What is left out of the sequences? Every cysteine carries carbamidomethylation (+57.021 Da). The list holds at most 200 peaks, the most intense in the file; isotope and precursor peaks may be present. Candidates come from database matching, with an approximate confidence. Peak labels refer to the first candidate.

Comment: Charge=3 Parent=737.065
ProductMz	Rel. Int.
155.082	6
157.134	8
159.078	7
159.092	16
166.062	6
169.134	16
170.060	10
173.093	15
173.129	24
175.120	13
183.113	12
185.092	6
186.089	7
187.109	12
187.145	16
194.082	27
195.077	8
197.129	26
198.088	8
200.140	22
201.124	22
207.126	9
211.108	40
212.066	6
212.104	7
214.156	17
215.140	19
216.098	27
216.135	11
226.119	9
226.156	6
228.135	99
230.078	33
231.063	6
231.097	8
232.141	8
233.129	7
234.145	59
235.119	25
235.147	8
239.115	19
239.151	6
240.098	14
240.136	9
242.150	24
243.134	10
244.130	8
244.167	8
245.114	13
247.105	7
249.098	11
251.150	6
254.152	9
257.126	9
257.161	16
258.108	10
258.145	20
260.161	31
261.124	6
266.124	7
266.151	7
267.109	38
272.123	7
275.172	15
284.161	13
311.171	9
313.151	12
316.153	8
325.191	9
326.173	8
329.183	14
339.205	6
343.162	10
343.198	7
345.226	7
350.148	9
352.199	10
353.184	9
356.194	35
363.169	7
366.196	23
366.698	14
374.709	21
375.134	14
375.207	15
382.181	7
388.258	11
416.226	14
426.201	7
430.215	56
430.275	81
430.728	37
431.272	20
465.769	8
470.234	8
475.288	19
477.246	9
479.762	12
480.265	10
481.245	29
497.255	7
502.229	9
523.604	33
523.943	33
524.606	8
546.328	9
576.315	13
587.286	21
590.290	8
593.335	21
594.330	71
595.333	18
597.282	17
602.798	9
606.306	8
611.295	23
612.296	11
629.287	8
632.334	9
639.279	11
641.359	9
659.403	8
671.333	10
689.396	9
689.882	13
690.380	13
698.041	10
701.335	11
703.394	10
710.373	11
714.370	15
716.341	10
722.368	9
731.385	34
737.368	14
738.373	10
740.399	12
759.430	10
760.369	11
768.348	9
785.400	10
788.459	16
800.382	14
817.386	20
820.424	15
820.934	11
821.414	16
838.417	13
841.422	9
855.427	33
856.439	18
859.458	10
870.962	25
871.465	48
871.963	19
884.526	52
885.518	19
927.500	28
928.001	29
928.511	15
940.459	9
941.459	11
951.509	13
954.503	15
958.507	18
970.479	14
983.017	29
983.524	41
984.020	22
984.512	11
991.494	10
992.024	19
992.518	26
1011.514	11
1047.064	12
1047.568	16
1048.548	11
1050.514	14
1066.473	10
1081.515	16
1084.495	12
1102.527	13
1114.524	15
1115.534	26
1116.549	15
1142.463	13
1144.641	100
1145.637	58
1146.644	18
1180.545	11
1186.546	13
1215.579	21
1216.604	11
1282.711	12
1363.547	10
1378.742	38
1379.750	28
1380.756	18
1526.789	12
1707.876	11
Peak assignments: y(2) = 275.172 | y(3) = 388.258 | y(4) = 475.288 | y(5) = 546.328 | y(6) = 659.403 | y(8) = 884.526 | y(10) = 1144.641 | y(11)^2+ = 641.359 | y(12) = 1378.742 | y(12)^2+ = 689.882 | y(14)^2+ = 820.424 | y(15)^2+ = 870.962 | y(16)^2+ = 927.500 | b(2) = 228.135 | b(3) = 356.194 | y(2)-H2O = 257.161 | y(2)-NH3 = 258.145 | y(17)-NH3^2+ = 983.017 | y(18)-NH3^2+ = 1047.064 | b(2)-NH3 = 211.108 | a(2) = 200.140 | prec-NH3^3+ = 731.385 | internal ITN-H2O = 311.171 | internal ITN = 329.183 | internal PQL = 339.205 | internal QIT = 343.198 | internal TNF = 363.169 | y(12)^2+ 13C = 690.380 | y(15)^2+ 13C = 871.465 | y(15)^2+ 13C2 = 871.963 | y(16)^2+ 13C = 928.001 | y(16)^2+ 13C2 = 928.511 | y(17)-NH3^2+ 13C = 983.524 | y(17)-NH3^2+ 13C2 = 984.020 | y(18)-NH3^2+ 13C = 1047.568 | y(10) 13C = 1145.637 | y(10) 13C2 = 1146.644 | y(12) 13C = 1379.750 | y(12) 13C2 = 1380.756
Proposed peptide: VQQITNFPHPYPQLASLQK (confidence 99%)
Share of listed intensity explained: 30% | Bond coverage: 13 of 18 | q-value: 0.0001 | Neutral mass: 2208.173 Da | Residues the ladder does not order: V1-Q2, N6-F7, P10-Y11, P12-Q13, Q18-K19

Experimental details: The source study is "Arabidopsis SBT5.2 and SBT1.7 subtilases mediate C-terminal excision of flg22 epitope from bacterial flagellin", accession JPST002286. Apoplastic fluid or o-chlorophenol-extracted culture medium proteins (or gel pieces) reduced with TCEP, alkylated, Lys-C/trypsin digested, C18 desalted; flagellin digests extracted without trypsin. Nano-LC C18, Q Exactive DDA, HCD top10. Experimental condition: organism: Arabidopsis thaliana; strain: Columbia; material: submerged culture medium; genotype: wild type; medium: B5 liquid medium with 1% sucrose; extract: Lys-C/trypsin digest. Peptides were produced with trypsin as the protease. Instrument: Q Exactive; fragmentation: HCD.